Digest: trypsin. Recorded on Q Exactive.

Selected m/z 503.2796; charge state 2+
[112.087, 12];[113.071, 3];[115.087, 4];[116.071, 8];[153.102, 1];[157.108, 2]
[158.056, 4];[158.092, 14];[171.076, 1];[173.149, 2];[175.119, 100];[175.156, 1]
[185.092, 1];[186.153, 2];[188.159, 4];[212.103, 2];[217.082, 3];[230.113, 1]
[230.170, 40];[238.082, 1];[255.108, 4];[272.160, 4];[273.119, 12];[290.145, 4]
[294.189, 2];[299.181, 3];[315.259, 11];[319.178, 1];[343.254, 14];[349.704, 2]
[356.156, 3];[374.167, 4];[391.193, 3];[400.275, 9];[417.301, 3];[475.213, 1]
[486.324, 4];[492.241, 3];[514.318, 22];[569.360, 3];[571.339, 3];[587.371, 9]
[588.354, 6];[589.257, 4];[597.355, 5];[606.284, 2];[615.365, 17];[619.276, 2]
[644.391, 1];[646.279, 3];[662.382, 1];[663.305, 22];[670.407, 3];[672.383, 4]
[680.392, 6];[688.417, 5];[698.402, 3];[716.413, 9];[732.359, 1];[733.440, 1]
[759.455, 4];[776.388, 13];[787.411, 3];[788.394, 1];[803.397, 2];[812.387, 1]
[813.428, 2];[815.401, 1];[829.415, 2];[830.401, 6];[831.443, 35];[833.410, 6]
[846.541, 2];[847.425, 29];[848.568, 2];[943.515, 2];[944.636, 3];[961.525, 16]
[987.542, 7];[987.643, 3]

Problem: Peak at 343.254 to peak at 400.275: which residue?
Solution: That is a gap of 57.021, so it matches glycine (G) (residue mass 57.021).

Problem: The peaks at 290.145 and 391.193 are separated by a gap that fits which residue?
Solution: The separation is 101.048, consistent with threonine (T) at residue mass 101.048.

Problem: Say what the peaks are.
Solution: y1 +R at 175.119 | y2 +D at 290.145 | y3 +T at 391.193 | y4 +T at 492.241 | y5 +N at 606.284 | y6 +G at 663.305 | b1 +(tmt)-L at 343.254 | b2 +G at 400.275 | b3 +N at 514.318 | b4 +T at 615.365 | b5 +T at 716.413 | b6 +D at 831.443 | y1-H2O at 157.108 | y1-NH3 at 158.092 | y2-NH3 at 273.119 | y3-NH3 at 374.167 | y4-NH3 at 475.213 | y5-NH3 at 589.257 | y6-NH3 at 646.279 | b4-H2O at 597.355 | b5-H2O at 698.402 | b6-H2O at 813.428 | a1 at 315.259 | a3 at 486.324 | a4 at 587.371 | a5 at 688.417 | internal TD at 217.082 | immonium R-NH3 at 112.087 | whole tag at 230.170

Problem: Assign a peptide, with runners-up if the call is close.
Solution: (tmt)-LGNTTDR, almost certain, 99%

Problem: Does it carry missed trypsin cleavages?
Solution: None present.